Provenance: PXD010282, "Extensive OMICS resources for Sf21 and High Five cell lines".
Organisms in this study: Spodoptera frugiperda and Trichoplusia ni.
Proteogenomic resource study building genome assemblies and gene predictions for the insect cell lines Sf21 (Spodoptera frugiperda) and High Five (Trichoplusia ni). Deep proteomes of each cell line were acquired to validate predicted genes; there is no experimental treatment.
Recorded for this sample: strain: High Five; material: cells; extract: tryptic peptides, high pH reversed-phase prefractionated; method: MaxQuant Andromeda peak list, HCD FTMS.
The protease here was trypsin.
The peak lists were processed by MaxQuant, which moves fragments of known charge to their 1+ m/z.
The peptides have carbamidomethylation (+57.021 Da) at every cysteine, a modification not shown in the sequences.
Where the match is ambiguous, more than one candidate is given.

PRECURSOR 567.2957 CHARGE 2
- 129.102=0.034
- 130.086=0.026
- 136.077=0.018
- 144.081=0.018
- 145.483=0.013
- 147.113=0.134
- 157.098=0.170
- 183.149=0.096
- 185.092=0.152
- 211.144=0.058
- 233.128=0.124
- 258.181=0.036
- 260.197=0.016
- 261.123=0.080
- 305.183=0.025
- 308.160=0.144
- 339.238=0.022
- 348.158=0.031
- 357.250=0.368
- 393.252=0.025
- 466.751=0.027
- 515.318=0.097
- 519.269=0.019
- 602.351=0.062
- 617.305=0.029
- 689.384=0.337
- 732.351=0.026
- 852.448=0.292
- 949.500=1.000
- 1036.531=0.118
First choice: PSPYSSPISAK [secure]
Modified residues: none | Explained intensity: 79% | Backbone bonds with an ion: 8 of 10 | Residues whose order the peaks leave open: P7-I8, S9-A10
What each peak is: y1-H2O at 129.102; y1-NH3 at 130.086; imm(Y) at 136.077; y1 at 147.113; a2 at 157.098; int. PI-CO at 183.149; b2 at 185.092; int. PI at 211.144; int. PY-CO at 233.128; int. PY at 261.123; y3 at 305.183; int. SPY at 348.158; y5 at 515.318; y6 at 602.351; y7 at 689.384; y8 at 852.448; y9 at 949.500; y10 at 1036.531